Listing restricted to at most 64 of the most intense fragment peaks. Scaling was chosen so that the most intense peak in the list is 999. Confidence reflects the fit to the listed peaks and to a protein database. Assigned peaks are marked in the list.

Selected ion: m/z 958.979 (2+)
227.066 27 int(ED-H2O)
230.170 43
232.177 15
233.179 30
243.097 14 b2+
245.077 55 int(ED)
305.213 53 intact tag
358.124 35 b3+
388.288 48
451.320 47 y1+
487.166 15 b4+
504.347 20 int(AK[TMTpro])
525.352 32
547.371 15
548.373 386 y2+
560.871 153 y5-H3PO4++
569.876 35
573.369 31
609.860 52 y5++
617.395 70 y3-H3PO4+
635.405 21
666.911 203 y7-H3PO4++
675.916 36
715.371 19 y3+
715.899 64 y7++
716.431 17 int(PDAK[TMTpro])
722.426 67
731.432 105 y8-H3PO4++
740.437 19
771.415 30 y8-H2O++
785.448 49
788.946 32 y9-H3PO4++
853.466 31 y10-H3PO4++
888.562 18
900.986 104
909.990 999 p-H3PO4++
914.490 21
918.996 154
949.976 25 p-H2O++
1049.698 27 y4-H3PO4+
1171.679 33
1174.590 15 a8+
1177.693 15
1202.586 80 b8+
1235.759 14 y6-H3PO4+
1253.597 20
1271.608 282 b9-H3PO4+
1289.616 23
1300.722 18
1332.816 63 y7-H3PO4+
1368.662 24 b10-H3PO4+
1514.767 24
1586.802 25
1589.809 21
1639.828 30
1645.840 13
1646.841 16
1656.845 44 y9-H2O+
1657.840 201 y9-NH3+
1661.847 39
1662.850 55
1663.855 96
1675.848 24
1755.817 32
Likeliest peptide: [Acetyl]-AEDEPDAK[TMTpro]S[Phospho]PK[TMTpro]
Confidence: 99%
Modified residues: acetylation on the N-terminus, a TMTpro tag on K8, phosphorylation on S9 and a TMTpro tag on K11 | Chemical formula: C67[13C]14H132N15[15N]4O31P | Theoretical neutral mass: 1915.9425 Da | Backbone bonds with an ion: 7 of 10 | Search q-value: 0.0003 | Protein: DNA-binding protein RFX5 (RFX5, P48382)

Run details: This sample is of Homo sapiens origin. The peptides come from proteins digested with trypsin. Instrument: Orbitrap Ascend, HCD.